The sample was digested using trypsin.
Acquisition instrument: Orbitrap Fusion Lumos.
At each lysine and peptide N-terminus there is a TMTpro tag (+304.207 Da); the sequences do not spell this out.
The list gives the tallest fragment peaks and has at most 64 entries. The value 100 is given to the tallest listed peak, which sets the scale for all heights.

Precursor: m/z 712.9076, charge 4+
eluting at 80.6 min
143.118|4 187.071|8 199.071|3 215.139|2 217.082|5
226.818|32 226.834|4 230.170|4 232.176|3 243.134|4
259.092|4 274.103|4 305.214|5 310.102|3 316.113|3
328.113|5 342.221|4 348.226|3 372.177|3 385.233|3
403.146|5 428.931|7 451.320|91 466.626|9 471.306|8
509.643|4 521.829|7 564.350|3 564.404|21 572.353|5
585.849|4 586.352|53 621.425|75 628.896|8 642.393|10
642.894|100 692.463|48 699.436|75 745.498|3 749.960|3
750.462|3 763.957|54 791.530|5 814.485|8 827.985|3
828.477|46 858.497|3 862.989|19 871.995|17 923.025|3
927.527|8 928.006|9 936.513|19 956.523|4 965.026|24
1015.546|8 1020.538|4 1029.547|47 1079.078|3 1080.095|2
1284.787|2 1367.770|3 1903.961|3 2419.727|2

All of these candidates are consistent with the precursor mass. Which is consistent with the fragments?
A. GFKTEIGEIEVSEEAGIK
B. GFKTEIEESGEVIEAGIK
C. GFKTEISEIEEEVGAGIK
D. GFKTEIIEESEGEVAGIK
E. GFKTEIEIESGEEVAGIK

The answer is D.

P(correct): 99%
Matched peaks: int EG (187.071) | int ES-H2O (199.071) | int EI-CO (215.139) | int ES (217.082) | int EI (243.134) | int EE (259.092) | int SEG (274.103) | whole tag (305.214) | int EGE (316.113) | int IEE (372.177) | int ESEG (403.146) | y1 (451.320) | b3^2+ (471.306) | b4^2+ (521.829) | y2 (564.404) | b5^2+ (586.352) | y3 (621.425) | b6^2+ (642.894) | y4 (692.463) | b7^2+ (699.436) | b8^2+ (763.957) | y5 (791.530) | b9^2+ (828.477) | b10-H2O^2+ (862.989) | b10^2+ (871.995) | b11-NH3^2+ (928.006) | b11^2+ (936.513) | b12^2+ (965.026) | b13-H2O^2+ (1020.538) | b13^2+ (1029.547) | b14^2+ (1079.078) | b6 (1284.787)